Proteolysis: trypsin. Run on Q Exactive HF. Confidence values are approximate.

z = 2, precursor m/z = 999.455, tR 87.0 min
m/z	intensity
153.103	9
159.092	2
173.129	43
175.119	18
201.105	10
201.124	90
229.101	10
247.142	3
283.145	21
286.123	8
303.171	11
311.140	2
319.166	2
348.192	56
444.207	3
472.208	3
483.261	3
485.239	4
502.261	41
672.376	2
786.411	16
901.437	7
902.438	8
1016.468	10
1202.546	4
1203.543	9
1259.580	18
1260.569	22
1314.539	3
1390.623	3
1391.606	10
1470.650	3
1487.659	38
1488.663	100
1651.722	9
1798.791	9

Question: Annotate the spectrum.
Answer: y1 +R (175.119); y4 +PTE (502.261); y6 +GL (672.376); y7 +N (786.411); y8 +D (901.437); y9 +D (1016.468); y10 +W (1202.546); y11 +G (1259.580); y12 +M (1390.623); y13 +P (1487.659); b2 +TV (201.124); b3 +F (348.192); y4-NH3 (485.239); y13-NH3 (1470.650); a2 (173.129); internal PM-CO (201.105); internal PM (229.101); internal VF (247.142); internal FY-CO (283.145); internal PMG (286.123); internal FY (311.140); Imm-W (159.092); y8 iso1 (902.438)

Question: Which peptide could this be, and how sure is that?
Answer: TVFYPMGWDDNGLPTER
Match probability: 99%
Lower-ranked matches: n/a

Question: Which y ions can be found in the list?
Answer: y1, y4, y6, y7, y8, y9, y10, y11, y12 and y13.

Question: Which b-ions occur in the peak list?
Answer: b2 and b3.

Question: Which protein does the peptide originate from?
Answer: Valine--tRNA ligase (valS, A0A147F226, Microbacterium testaceum), residues 81 to 97 (other genes whose proteins hold it: 1).